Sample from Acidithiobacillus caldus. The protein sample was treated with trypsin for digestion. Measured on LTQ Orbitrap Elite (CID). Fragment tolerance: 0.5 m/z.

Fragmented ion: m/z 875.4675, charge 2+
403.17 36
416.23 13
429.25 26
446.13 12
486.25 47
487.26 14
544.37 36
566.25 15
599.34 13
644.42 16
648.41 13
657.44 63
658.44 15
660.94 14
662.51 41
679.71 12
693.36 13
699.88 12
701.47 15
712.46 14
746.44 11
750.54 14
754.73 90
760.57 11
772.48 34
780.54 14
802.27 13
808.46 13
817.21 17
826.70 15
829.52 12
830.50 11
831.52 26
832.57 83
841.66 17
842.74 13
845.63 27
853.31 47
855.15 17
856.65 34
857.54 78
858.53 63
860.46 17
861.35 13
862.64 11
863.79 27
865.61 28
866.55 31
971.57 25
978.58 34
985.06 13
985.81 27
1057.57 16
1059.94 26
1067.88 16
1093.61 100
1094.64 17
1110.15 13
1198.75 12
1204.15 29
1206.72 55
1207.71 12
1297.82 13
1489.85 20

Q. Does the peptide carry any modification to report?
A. Modifications to report: none.

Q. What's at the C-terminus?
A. Lysine, i.e. K.

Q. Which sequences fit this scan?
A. FFREIGIDDLPSVGGK (99%)

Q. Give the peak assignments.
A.
  544.37 y(6)
  657.44 y(7)
  658.44 y(7) isotope
  693.36 b(5)
  750.54 b(6)
  772.48 y(8)
  845.63 b(7)-H2O
  866.55 precursor-H2O++
  978.58 b(8)
  1057.57 y(11)
  1093.61 b(9)
  1094.64 b(9) isotope
  1206.72 b(10)
  1207.71 b(10) isotope
  1489.85 b(13)

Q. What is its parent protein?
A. Phosphoenolpyruvate synthase (BAE27_02730, A0A1E7YQ00), residues 8 to 23; the same sequence is also encoded elsewhere (other genes: 1).

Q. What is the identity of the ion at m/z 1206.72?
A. The identity of the m/z 1206.72 peak is b(10): the first 10 residues (FFREIGIDDL), charge 1+.